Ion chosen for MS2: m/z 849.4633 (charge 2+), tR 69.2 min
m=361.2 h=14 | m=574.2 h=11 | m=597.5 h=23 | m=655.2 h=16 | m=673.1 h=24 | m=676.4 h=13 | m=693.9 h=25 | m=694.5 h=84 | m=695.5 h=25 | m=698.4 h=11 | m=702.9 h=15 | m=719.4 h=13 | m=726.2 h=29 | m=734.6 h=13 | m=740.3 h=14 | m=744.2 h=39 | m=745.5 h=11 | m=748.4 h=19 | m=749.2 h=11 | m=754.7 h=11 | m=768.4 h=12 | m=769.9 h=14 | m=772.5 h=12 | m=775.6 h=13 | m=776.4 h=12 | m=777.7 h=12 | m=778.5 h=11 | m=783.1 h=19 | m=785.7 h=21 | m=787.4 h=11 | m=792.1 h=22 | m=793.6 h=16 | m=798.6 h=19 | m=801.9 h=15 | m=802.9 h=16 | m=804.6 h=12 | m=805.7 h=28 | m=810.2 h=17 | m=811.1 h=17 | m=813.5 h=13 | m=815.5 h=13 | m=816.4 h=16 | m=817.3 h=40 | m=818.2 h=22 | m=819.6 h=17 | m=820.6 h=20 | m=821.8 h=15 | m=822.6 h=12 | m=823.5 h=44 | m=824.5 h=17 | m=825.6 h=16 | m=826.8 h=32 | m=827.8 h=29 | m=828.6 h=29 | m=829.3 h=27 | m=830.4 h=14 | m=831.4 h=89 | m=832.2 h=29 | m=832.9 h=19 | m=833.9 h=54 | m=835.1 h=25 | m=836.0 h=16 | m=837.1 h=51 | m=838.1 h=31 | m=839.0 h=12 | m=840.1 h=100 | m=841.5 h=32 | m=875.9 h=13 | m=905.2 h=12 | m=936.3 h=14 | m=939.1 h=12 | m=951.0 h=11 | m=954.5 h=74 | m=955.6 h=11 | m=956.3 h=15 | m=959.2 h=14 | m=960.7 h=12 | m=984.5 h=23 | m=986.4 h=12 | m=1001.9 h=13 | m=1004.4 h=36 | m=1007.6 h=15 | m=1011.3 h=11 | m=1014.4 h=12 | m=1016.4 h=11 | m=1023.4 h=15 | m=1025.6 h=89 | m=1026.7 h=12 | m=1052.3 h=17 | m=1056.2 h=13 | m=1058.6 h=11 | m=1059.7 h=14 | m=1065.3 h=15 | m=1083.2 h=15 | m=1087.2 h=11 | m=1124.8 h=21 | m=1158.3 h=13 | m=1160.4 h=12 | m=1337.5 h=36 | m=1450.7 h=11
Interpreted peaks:
- 361.2: y3
- 574.2: b5
- 655.2: b6-18
- 673.1: b6
- 694.5: y6
- 695.5: y6 13C
- 726.2: b7-18
- 744.2: b7
- 840.1: precursor-18^2
- 841.5: y7
- 954.5: y8
- 955.6: y8 13C
- 986.4: b9-18
- 1004.4: b9
- 1025.6: y9
- 1026.7: y9 13C
- 1124.8: y10
- 1337.5: b12
- 1450.7: b13
Assignment: SDLEEVALFPHVLTK (prob. 0.99)
Mods: none
Matched intensity: 31%
Bonds covered: 7 of 14
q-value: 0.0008
Order taken from the database: S1-E5, P10-V12, T14-K15

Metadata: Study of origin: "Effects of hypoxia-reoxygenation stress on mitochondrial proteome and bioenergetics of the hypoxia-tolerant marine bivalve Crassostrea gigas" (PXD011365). The sample material stems from Magallana gigas. Protein cleavage by trypsin. The spectra were recorded with CID fragmentation. Fragment m/z values are accurate only to about 0.5.